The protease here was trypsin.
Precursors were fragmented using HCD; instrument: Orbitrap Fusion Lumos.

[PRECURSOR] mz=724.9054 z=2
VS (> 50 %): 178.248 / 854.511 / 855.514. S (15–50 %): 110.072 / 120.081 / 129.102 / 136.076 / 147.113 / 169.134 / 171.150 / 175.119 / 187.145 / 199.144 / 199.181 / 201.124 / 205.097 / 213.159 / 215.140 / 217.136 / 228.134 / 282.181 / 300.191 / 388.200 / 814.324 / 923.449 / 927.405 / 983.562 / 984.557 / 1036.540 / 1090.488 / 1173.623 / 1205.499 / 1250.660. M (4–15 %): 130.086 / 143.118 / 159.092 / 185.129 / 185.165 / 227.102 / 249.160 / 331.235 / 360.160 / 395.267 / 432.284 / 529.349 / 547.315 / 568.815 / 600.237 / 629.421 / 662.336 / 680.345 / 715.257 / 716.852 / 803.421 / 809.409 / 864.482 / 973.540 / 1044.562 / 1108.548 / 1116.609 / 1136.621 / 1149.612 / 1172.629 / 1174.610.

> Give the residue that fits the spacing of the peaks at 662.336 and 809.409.
Spacing 147.073 -> phenylalanine (F), residue mass 147.068.

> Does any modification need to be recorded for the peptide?
Negative.

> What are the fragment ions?
120.081  imm. F
129.102  y(1)-H2O
130.086  y(1)-NH3
147.113  y(1)
171.150  a(2)
199.144  b(2)
201.124  y(2)-NH3
282.181  b(3)-H2O
300.191  b(3)
331.235  y(3)
395.267  b(4)-H2O
432.284  y(4)
547.315  y(5)
662.336  y(6)
809.409  y(7)
923.449  y(8)
1036.540  y(9)
1149.612  y(10)
1250.660  y(11)

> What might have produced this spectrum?
1) VVTLLNFDDTLAK [near certain]

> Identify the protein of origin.
Agmatinase (Moth_1747, Q2RHP1), residues 7 to 19; the same sequence is also encoded elsewhere (other genes: 1).

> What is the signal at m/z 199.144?
The peak at m/z 199.144 is b(2): the first 2 residues (VV), charge 1+.

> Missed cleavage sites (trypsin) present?
None.

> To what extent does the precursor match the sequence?
The error is +2.8 ppm, given a calculated m/z of 724.9034.